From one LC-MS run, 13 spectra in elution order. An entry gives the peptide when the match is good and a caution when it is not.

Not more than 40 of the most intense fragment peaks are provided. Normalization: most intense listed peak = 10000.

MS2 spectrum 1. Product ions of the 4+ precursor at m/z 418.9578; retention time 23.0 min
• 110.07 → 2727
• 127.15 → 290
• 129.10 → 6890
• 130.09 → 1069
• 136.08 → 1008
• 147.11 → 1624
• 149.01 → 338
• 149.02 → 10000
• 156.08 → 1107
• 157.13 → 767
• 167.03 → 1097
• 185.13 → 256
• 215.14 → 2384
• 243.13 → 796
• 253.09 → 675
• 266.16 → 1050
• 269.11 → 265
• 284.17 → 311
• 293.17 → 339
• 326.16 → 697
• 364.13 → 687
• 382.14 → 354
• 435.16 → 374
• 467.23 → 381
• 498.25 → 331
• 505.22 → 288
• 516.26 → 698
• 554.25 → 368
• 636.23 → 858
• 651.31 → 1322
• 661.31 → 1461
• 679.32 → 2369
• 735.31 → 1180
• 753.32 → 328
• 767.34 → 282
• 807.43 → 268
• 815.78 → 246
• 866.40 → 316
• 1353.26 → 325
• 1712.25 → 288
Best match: LEDHASNVKYTMHK
Chance of being right: 0.99
Alternatives: n/a
What each peak is: imm H = 110.07, y1-H2O = 129.10, y1-NH3 = 130.09, imm Y = 136.08, y1 = 147.11, a2 = 215.14, b2 = 243.13, y2-H2O = 266.16, y2 = 284.17, int(EDH-H2O) = 364.13, int(EDH) = 382.14, y4-H2O = 498.25, y4 = 516.26, y5-H2O = 661.31, y5 = 679.32, b7 = 767.34, y6 = 807.43, b8 = 866.40

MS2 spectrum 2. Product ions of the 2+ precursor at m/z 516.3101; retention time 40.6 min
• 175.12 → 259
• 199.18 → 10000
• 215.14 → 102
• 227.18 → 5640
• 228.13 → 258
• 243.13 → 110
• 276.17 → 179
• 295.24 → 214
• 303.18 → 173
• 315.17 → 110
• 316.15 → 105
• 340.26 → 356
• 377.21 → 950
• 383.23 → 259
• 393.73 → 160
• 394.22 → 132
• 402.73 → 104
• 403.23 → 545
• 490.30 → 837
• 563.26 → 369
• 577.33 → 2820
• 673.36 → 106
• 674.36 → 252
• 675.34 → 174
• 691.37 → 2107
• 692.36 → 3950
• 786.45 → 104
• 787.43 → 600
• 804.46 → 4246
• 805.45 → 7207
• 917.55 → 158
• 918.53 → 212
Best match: LIIN[+0.9840]SITTR
Chance of being right: 0.65
Alternatives: LIINSITTR with an M+1 precursor (prob. 0.35)
The extra dalton could be deamidation or an isotope peak.
What each peak is for the leading candidate: y1 = 175.12, a2 = 199.18, int(IT) = 215.14, b2 = 227.18, y2 = 276.17, int(IN[+0.9840]S) = 316.15, b3 = 340.26, y3 = 377.21, y7-H2O++ = 394.22, y7++ = 403.23, y4 = 490.30, y5 = 577.33, y6 = 692.36, y7-H2O = 787.43, y7 = 805.45, y8 = 918.53

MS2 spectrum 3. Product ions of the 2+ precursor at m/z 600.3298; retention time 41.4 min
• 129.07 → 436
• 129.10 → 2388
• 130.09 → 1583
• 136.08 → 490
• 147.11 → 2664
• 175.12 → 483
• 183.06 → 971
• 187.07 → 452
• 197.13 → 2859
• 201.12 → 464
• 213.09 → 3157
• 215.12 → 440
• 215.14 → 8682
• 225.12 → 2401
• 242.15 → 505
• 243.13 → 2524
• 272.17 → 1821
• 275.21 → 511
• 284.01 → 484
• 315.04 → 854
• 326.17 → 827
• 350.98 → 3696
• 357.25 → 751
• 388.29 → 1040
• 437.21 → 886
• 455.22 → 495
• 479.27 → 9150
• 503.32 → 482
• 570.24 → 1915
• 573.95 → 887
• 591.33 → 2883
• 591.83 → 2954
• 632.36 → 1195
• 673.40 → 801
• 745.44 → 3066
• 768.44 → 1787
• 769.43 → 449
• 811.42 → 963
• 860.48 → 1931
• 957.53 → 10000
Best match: Q[+0.9840]LPDLEDLKK
Chance of being right: 0.99
Alternatives: n/a
What each peak is: y1-H2O = 129.10, y1-NH3 = 130.09, y1 = 147.11, int(PD) = 213.09, a2 = 215.14, b2-H2O = 225.12, b2 = 243.13, y2 = 275.21, int(LPD) = 326.17, y3 = 388.29, b4-H2O = 437.21, b4 = 455.22, y8++ = 479.27, y4 = 503.32, int(PDLED) = 570.24, p-H2O++ = 591.33, p-H2O++ M+1 = 591.83, y5 = 632.36, y6 = 745.44, y7 = 860.48, y8 = 957.53

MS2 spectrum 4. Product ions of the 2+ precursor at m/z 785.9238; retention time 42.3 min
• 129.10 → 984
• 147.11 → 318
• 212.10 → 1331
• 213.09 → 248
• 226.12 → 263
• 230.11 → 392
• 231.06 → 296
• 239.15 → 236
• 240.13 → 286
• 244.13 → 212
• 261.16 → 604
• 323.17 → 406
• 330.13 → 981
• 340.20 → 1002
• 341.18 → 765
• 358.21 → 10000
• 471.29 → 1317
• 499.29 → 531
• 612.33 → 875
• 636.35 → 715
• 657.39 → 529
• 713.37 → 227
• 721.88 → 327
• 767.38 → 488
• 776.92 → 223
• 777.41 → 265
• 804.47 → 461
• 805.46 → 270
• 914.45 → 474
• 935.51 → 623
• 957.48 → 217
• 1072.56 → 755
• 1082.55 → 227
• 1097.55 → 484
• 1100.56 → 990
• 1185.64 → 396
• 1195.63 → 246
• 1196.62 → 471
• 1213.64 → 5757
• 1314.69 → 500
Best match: KQELHMFSVIPNK
Chance of being right: 0.99
Alternatives: n/a
What each peak is: y1-H2O = 129.10, y1 = 147.11, int(PN) = 212.10, b2-H2O = 239.15, b2-NH3 = 240.13, y2-NH3 = 244.13, y2 = 261.16, y3-H2O = 340.20, y3-NH3 = 341.18, y3 = 358.21, y4 = 471.29, b4 = 499.29, b5 = 636.35, y6 = 657.39, y12-NH3++ = 713.37, y12++ = 721.88, b6 = 767.38, p-H2O++ = 776.92, p-NH3++ = 777.41, b7 = 914.45, y8 = 935.51, y9 = 1072.56, b9-H2O = 1082.55, b9 = 1100.56, y10 = 1185.64, b10-H2O = 1195.63, b10-NH3 = 1196.62, b10 = 1213.64, y11 = 1314.69

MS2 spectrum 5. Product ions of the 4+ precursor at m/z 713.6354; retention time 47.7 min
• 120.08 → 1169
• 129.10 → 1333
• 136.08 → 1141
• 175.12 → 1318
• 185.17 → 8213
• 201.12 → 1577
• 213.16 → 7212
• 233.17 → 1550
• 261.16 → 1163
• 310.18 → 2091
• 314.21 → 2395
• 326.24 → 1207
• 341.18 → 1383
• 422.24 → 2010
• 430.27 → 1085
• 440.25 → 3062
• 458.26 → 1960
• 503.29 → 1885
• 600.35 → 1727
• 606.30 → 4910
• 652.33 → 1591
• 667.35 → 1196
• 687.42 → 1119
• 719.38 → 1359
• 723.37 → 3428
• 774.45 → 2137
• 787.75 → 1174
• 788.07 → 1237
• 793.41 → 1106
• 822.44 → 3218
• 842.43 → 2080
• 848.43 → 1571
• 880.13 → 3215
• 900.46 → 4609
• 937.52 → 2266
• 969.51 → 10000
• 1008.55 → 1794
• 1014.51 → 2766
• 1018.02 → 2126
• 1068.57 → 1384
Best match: IVIFQSKPEIQYAPHLEQEPTNLR with an M+1 precursor
Chance of being right: 0.90
Alternatives: n/a
What each peak is: imm F = 120.08, imm Y = 136.08, y1 = 175.12, a2 = 185.17, b2 = 213.16, int(IF-CO) = 233.17, int(IF) = 261.16, b3 = 326.24, y4 = 503.29, y5 = 600.35, y11++ = 667.35, y20+++ = 793.41, y21+++ = 842.43, y14++ = 848.43, y22+++ = 880.13, y17++ = 1018.02

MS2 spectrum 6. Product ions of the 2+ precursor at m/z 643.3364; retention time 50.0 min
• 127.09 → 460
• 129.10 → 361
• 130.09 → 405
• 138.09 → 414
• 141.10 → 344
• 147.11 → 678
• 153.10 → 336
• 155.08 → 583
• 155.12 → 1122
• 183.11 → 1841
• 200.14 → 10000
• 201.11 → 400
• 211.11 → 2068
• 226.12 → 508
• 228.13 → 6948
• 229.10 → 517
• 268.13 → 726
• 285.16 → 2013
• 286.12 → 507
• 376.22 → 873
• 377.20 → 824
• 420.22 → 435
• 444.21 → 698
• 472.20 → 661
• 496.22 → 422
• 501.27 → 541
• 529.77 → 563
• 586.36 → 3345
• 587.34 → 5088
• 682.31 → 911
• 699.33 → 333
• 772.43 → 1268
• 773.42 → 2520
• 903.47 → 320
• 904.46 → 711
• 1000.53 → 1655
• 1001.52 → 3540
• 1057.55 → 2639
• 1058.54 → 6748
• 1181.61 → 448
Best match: NLGPMWPITQ[+0.9840]K
Chance of being right: 0.99
Alternatives: n/a
What each peak is: int(GP-CO) = 127.09, y1-H2O = 129.10, y1-NH3 = 130.09, y1 = 147.11, int(GP) = 155.08, a2 = 200.14, int(PM-CO) = 201.11, b2-NH3 = 211.11, b2 = 228.13, int(PM) = 229.10, b3-NH3 = 268.13, b3 = 285.16, int(GPM) = 286.12, y3 = 377.20, int(GPMW) = 472.20, b5-NH3 = 496.22, y8++ = 501.27, y9++ = 529.77, y5 = 587.34, b6-NH3 = 682.31, b6 = 699.33, y6 = 773.42, y7 = 904.46, y8 = 1001.52, y9 = 1058.54

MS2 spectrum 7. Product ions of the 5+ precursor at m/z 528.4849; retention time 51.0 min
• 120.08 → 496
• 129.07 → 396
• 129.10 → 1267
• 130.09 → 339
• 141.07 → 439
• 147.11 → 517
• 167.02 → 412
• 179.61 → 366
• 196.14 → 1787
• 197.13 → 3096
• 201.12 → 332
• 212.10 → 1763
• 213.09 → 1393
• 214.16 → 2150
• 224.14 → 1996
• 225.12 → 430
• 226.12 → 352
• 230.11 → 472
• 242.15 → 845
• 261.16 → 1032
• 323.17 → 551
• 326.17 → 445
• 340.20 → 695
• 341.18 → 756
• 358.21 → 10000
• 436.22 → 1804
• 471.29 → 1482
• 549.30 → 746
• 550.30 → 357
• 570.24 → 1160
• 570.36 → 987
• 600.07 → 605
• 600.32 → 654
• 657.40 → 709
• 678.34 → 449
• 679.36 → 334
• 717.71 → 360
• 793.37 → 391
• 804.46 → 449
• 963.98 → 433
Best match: QLPDLEDLKKQELHM[+15.9949]FSVIPNK
Chance of being right: 0.90
Alternatives: n/a
What each peak is: imm F = 120.08, y1-H2O = 129.10, y1-NH3 = 130.09, y1 = 147.11, y3++ = 179.61, int(PN) = 212.10, int(PD) = 213.09, a2 = 214.16, b2-H2O = 224.14, b2-NH3 = 225.12, b2 = 242.15, y2 = 261.16, int(LPD) = 326.17, y3-H2O = 340.20, y3-NH3 = 341.18, y3 = 358.21, b4-H2O = 436.22, y4 = 471.29, b5-H2O = 549.30, int(PDLED) = 570.24, y5 = 570.36, y6 = 657.40, b6-H2O = 678.34, b7-H2O = 793.37, y7 = 804.46

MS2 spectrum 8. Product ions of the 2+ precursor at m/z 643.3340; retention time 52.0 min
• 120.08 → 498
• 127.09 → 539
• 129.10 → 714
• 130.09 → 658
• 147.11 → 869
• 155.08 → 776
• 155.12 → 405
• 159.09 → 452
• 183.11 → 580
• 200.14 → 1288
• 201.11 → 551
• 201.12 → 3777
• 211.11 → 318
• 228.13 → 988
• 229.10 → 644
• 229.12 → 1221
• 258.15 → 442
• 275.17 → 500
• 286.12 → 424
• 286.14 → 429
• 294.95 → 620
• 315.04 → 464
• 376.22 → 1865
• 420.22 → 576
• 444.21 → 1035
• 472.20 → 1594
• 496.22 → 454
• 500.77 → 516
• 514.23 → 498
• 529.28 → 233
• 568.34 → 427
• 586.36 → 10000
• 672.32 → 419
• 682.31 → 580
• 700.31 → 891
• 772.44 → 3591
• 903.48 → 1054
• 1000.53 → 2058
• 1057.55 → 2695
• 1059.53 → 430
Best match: N[+0.9840]LGPMWPITQK
Chance of being right: 0.99
Alternatives: n/a
What each peak is: int(GP-CO) = 127.09, y1-H2O = 129.10, y1-NH3 = 130.09, y1 = 147.11, int(GP) = 155.08, imm W = 159.09, int(PM-CO) = 201.11, a2 = 201.12, b2-H2O = 211.11, int(PM) = 229.10, b2 = 229.12, a3 = 258.15, y2 = 275.17, b3 = 286.14, y3 = 376.22, int(GPMW) = 472.20, b5-H2O = 496.22, y8++ = 500.77, b5 = 514.23, y9++ = 529.28, y5-H2O = 568.34, y5 = 586.36, a6 = 672.32, b6-H2O = 682.31, b6 = 700.31, y6 = 772.44, y7 = 903.48, y8 = 1000.53, y9 = 1057.55

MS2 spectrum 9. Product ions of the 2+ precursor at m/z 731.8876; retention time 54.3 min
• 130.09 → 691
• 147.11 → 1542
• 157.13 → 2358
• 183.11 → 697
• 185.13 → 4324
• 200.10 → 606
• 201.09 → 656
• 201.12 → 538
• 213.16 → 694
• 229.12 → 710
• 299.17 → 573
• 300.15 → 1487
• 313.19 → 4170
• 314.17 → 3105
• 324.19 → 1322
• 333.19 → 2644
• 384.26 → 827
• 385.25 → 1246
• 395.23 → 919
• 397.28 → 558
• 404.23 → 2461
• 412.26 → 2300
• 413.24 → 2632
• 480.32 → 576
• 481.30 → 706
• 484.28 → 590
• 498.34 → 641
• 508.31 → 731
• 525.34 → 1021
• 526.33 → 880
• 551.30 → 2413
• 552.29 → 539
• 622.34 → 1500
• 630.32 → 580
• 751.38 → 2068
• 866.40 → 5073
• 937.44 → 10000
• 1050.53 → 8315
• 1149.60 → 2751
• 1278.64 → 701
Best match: LAQVLADEAFAWK with an M+1 precursor
Chance of being right: 0.65
Alternatives: LAQ[+0.9840]VLADEAFAWK (prob. 0.25)
The extra dalton could be deamidation or an isotope peak.
What each peak is for the leading candidate: y1-NH3 = 130.09, y1 = 147.11, a2 = 157.13, b2 = 185.13, int(AQ) = 200.10, int(EA) = 201.09, int(VL) = 213.16, int(AQV) = 299.17, int(LAD) = 300.15, b3 = 313.19, y2 = 333.19, a4 = 384.26, b4-NH3 = 395.23, y3 = 404.23, b4 = 412.26, b5-NH3 = 508.31, b5 = 525.34, y4 = 551.30, y5 = 622.34, y11-H2O++ = 630.32, y6 = 751.38, y7 = 866.40, y8 = 937.44, y9 = 1050.53, y10 = 1149.60

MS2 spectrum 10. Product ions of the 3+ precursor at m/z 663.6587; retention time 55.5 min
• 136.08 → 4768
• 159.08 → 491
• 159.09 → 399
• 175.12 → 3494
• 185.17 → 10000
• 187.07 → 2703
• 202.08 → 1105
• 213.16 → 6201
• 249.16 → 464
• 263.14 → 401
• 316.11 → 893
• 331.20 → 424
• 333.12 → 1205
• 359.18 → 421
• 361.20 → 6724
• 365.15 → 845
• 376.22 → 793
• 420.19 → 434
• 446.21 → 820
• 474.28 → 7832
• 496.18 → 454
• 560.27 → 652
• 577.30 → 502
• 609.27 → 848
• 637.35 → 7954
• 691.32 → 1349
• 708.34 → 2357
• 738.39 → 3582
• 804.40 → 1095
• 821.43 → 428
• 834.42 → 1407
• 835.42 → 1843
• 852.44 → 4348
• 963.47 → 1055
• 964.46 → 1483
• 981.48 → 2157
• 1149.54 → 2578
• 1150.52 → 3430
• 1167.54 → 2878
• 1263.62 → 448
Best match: VLYSNMLGEENTYLWR with an M+1 precursor
Chance of being right: 0.90
Alternatives: n/a
What each peak is: imm Y = 136.08, int(GE-CO) = 159.08, imm W = 159.09, y1 = 175.12, a2 = 185.17, int(GE) = 187.07, int(SN) = 202.08, b2 = 213.16, int(GEE) = 316.11, int(SNM) = 333.12, int(NML) = 359.18, y2 = 361.20, int(YSN) = 365.15, b3 = 376.22, int(SNML) = 446.21, y3 = 474.28, int(YSNM) = 496.18, b5-NH3 = 560.27, b5 = 577.30, y4 = 637.35, b6-NH3 = 691.32, b6 = 708.34, y5 = 738.39, b7-NH3 = 804.40, b7 = 821.43, y6-H2O = 834.42, y6-H2O M+1 = 835.42, y6 = 852.44, y7-H2O = 963.47, y7-NH3 = 964.46, y7 = 981.48, y9-H2O = 1149.54, y9-NH3 = 1150.52, y9 = 1167.54

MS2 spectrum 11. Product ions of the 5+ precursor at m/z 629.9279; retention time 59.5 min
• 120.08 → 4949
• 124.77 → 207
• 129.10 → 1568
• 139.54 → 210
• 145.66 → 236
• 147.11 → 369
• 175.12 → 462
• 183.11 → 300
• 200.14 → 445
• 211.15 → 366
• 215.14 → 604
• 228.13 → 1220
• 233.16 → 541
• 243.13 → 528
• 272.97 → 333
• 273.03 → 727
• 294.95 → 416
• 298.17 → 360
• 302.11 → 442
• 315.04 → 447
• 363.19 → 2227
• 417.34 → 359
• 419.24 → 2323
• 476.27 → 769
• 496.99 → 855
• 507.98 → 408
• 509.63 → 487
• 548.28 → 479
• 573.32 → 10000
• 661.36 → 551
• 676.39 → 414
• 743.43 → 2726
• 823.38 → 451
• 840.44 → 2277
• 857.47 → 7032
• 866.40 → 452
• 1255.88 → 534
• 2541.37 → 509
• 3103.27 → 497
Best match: LEDHASNVKYTMHKVFQFLNLGPLSEK
Chance of being right: 0.90
Alternatives: n/a
What each peak is: imm F = 120.08, y1-H2O = 129.10, y1 = 147.11, int(LN-CO) = 200.14, int(PL) = 211.15, a2 = 215.14, int(LN) = 228.13, b2 = 243.13, int(PLS) = 298.17, y3 = 363.19, y4 = 476.27, y5 = 573.32, y7 = 743.43, y8-NH3 = 840.44, y8 = 857.47, b8 = 866.40

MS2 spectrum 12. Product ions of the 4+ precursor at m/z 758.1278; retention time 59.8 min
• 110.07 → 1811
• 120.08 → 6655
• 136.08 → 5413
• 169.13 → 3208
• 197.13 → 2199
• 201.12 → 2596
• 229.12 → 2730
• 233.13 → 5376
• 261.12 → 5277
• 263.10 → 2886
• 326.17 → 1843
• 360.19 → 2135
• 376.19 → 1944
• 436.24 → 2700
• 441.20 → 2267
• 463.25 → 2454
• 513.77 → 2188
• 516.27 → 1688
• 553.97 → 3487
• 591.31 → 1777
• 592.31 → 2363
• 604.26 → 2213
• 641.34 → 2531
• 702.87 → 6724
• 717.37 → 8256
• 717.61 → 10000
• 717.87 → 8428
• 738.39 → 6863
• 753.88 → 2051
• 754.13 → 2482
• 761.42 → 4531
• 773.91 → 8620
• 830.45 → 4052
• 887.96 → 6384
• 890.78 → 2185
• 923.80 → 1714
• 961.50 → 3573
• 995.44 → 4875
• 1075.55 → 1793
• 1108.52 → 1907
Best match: YPVEDYLDLFDLAAHQIHQGLQASSAK
Chance of being right: 0.99
Alternatives: n/a
What each peak is: imm H = 110.07, imm F = 120.08, imm Y = 136.08, int(PV-CO) = 169.13, int(PV) = 197.13, y2-NH3 = 201.12, int(VE) = 229.12, a2 = 233.13, b2 = 261.12, int(FD) = 263.10, int(PVE) = 326.17, b3 = 360.19, int(DLF) = 376.19, y9-H2O++ = 436.24, int(PVED) = 441.20, y5 = 463.25, y10++ = 513.77, y15+++ = 516.27, y16+++ = 553.97, y6 = 591.31, y17+++ = 592.31, b5 = 604.26, y18+++ = 641.34, y13++ = 702.87, y20+++ = 717.37, y14++ = 738.39, p-NH3++++ = 753.88, p-NH3++++ M+1 = 754.13, y8 = 761.42, y15++ = 773.91, y16++ = 830.45, y17++ = 887.96, y24+++ = 890.78, y25+++ = 923.80, y18++ = 961.50, b8 = 995.44, y20++ = 1075.55, b9 = 1108.52

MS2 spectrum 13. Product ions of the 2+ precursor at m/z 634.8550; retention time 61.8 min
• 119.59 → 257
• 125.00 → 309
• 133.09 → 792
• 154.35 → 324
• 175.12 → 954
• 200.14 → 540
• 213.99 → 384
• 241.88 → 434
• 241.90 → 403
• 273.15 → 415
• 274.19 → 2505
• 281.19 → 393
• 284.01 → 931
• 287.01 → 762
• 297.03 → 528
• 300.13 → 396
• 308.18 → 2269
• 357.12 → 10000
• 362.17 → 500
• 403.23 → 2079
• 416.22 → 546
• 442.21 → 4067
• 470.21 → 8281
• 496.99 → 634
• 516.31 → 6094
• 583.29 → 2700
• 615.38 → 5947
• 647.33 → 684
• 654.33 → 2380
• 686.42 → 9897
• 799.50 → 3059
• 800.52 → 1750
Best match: [-17.0265]-QMNLLAVLEVR
Chance of being right: 0.99
Alternatives: n/a
What each peak is: y1 = 175.12, y2 = 274.19, b3 = 357.12, y3 = 403.23, a4 = 442.21, b4 = 470.21, y4 = 516.31, b5 = 583.29, y5 = 615.38, b6 = 654.33, y6 = 686.42, y7 = 799.50

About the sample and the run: Origin (species): Homo sapiens. Protease for the digest: trypsin. Dissociation method: HCD.